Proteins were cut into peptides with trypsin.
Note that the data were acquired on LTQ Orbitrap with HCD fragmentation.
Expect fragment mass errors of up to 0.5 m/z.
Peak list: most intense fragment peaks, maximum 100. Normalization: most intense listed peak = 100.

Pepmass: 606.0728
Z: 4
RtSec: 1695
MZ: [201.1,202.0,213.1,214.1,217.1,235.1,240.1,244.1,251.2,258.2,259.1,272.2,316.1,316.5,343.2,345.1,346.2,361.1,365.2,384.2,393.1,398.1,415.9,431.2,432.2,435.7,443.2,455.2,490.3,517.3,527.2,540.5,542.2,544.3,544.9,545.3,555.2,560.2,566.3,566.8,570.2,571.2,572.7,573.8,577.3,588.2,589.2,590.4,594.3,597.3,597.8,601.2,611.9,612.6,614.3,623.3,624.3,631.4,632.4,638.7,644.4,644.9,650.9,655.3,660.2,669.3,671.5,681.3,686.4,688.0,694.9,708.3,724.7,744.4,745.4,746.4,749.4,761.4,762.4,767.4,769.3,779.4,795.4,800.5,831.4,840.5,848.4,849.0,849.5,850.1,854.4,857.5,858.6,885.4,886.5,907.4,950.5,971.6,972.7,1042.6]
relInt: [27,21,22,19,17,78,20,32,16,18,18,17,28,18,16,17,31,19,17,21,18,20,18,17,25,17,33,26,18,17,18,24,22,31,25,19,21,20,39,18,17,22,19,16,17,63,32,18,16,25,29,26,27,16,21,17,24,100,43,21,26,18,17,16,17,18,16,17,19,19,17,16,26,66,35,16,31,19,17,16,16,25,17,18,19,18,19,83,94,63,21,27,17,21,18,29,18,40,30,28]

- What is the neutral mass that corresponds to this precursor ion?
  A neutral mass of 2420.262 Da follows from (m/z − 1.00728) × 4.

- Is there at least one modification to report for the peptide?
  No, nothing to report.

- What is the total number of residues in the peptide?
  Length: 24 residues.

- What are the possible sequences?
  TGNSMPHPATGKTVANLLSGKSPR, 0.99

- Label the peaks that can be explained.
  y2 272.2
y5 544.3
y17+++ 566.3
b6-H2O 570.2
b6 588.2
b6 M+1 589.2
y6-NH3 614.3
y6 631.4
y6 M+1 632.4
y7 744.4
y7 M+1 745.4
y16++ 800.5
y17++ 849.5
y8 857.5
y8 M+1 858.6
y9 971.6
y9 M+1 972.7
y10 1042.6

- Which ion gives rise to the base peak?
  That's y6 at m/z 631.4, in other words the last 6 residues (SGKSPR), charge 1+.

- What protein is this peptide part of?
  Treacle protein (TCOF1, Q13428), residues 135 to 158.